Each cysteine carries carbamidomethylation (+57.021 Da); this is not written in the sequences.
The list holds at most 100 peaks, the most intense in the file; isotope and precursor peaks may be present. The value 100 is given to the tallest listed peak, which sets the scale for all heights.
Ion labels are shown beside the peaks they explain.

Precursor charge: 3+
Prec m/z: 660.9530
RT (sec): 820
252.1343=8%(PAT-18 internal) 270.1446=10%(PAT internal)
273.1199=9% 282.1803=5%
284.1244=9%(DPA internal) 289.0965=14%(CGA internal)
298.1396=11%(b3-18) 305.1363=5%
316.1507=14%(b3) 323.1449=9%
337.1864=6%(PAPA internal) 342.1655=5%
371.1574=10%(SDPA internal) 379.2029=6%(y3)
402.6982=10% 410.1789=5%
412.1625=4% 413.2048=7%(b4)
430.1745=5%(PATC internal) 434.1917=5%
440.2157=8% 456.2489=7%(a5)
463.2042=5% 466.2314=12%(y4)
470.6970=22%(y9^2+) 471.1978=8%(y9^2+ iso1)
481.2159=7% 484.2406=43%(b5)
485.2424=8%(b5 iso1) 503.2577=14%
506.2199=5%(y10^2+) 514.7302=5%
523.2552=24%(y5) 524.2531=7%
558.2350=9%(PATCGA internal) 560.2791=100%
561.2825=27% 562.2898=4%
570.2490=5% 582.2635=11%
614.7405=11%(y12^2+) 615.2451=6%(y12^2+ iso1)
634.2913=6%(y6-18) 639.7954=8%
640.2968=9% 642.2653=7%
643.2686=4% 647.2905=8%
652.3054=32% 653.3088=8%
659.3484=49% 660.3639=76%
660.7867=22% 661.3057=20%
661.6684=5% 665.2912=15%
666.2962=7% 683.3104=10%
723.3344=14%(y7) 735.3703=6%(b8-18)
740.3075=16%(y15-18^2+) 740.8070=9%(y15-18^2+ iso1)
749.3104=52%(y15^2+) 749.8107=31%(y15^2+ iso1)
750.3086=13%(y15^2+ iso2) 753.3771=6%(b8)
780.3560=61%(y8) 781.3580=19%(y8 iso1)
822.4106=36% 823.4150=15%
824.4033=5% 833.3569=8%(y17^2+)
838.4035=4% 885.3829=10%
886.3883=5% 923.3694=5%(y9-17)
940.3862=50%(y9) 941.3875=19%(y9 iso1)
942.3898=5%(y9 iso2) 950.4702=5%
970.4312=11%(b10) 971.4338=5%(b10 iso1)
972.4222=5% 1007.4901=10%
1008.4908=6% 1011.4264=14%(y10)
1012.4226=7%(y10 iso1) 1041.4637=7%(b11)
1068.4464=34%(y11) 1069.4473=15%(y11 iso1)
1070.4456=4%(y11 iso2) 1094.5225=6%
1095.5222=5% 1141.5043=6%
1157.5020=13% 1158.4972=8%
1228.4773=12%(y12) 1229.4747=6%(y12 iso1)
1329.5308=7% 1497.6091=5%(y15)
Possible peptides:
* ISDPAPATCGACGAEGSMTK (confident, 99%)
Mods: only the fixed ones
Molecular formula: C78H129N23O31S3
Mass error: -0.8 ppm
Backbone bonds with an ion: 12 of 19
From protein: Regulatory protein, FmdB family (MXAN_3699, Q1D637)
Residues: 21-40
Taxon: Myxococcus xanthus
Measured neutral mass: 1979.837 Da

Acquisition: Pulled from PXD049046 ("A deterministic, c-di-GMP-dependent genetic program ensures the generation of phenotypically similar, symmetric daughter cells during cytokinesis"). Taxonomy: Myxococcus xanthus. Enzymatic digestion was performed using trypsin. MS instrument: Orbitrap Exploris 480 | fragmentation: HCD.